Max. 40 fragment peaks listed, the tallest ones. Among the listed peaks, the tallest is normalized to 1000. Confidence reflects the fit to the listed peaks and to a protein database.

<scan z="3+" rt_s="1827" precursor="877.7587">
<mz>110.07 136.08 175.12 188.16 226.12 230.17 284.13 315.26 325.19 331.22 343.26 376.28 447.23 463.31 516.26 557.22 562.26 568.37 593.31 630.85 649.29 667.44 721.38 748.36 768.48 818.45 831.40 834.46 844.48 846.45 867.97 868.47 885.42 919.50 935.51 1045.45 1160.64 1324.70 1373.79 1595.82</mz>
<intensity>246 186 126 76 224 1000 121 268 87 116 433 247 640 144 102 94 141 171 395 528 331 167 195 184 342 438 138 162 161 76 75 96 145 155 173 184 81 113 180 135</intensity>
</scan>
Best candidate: (+229.16)-IPQVTPADSGEYVC(+57.02)HVSN(+0.98)GAGSR
Probability: 0.99
Mods: a TMT 6/10/11-plex tag on the N-terminus, carbamidomethylation on C14 and deamidation on N18
Calculated mass: 2630.2598 Da
Error: -2.1 ppm
Matched intensity: 59%
Cleavages seen: 12 of 22
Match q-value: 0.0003
Protein: Basement membrane-specific heparan sulfate proteoglycan core protein (HSPG2, P98160)
Order not shown by the fragments: P2-Q3, P6-E11, Y12-V13, G19-S22
Annotated peaks:
m/z 175.12: y1
m/z 447.23: y5
m/z 562.26: y6
m/z 649.29: y7
m/z 748.36: y8
m/z 885.42: y9
m/z 1045.45: y10
m/z 343.26: b1
m/z 568.37: b3
m/z 667.44: b4
m/z 768.48: b5
m/z 1324.70: b11
m/z 315.26: a1
m/z 226.12: int. PQ
m/z 284.13: int. PAD
m/z 325.19: int. PQV
m/z 557.22: int. PADSGE
m/z 110.07: imm(H)
m/z 136.08: imm(Y)
m/z 230.17: tag ion

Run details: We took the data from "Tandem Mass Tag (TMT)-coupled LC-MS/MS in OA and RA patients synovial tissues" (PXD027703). The analysed material came from Homo sapiens. The sample: run type: fraction series; material: synovial tissue; mixed groups: rheumatoid arthritis pools and osteoarthritis pools; extract: high pH reversed-phase peptide fraction. Protein cleavage by trypsin. Spectra from Q Exactive, fragmentation method HCD.